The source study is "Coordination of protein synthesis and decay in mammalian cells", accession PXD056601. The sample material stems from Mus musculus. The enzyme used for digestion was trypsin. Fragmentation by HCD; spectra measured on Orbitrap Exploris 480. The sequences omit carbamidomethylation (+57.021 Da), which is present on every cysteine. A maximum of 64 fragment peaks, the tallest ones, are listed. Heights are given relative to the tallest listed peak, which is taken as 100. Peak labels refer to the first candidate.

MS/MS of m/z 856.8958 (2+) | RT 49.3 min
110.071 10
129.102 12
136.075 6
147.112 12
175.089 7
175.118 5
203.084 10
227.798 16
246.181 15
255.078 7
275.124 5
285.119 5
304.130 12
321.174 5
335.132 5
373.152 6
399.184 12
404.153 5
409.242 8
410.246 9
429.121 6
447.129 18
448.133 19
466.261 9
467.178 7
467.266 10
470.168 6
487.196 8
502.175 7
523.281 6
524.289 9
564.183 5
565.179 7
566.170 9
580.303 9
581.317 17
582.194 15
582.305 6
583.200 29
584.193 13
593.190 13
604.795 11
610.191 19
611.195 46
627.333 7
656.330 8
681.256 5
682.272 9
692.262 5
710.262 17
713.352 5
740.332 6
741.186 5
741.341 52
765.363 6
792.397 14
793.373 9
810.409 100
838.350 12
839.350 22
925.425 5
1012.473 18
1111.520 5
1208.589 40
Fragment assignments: y1 +K at 147.112; y3 +SS at 321.174; y6 +PHT at 656.330; y7 +G at 713.352; y8 +P at 810.409; y9 +D at 925.425; y10 +S at 1012.473; y11 +V at 1111.520; y12 +P at 1208.589; y12++ at 604.795; b2 +MA at 203.084; b3 +T at 304.130; b15++ at 740.332; y1-H2O at 129.102; y8-H2O at 792.397; y8-NH3 at 793.373; b4-H2O at 373.152; b5-H2O at 487.196; a2 at 175.089; int PVSD at 399.184; imm H at 110.071
Peptide: MATSNPVSDPGPHTSSK
Estimated confidence: 0.99
Chemical formula: C70H113N21O27S | Error: -3.8 ppm | Matched intensity: 38% | Cleavages seen: 12 of 16 | Source protein: FXYD domain-containing ion transport regulator 5 (Fxyd5, P97808) | Location: 83-99 | Organism: Mus musculus | Observed mass: 1711.777 Da